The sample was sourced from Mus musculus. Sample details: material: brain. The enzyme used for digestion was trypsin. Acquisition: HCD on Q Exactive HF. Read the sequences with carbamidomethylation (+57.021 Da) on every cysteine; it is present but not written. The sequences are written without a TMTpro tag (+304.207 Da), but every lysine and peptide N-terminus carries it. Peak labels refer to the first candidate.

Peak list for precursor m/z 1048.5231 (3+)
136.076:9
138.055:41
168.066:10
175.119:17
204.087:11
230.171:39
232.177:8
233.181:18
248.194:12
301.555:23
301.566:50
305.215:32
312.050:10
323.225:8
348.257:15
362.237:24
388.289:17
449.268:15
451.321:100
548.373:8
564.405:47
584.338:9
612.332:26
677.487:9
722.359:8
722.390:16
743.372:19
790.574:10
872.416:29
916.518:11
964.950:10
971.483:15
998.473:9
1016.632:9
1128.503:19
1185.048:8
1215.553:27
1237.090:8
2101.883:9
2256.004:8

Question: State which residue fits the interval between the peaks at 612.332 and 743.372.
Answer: With a residue mass of 131.040, methionine (M) matches the gap of 131.040.

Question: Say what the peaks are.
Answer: {"451.321": "y1", "564.405": "y2", "305.215": "whole tag", "872.416": "b5", "1215.553": "b8", "612.332": "b3", "362.237": "b1", "743.372": "b4", "1128.503": "b17-H3PO4²⁺", "722.390": "y9²⁺", "449.268": "b2", "971.483": "b6", "964.950": "b14²⁺", "790.574": "y4", "584.338": "a3", "677.487": "y3", "136.076": "imm Y", "1016.632": "y6-H2O", "2256.004": "b17-H3PO4", "1185.048": "b18-H3PO4²⁺"}

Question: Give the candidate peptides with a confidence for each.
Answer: GSYMEVEDNRSQVET(ph)EDLILK 0.90 / GSYMEVEDNRS(ph)QVETEDLILK 0.10
Localization is not certain.

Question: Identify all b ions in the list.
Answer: b1, b2, b3, b4, b5, b6, b8 and b14.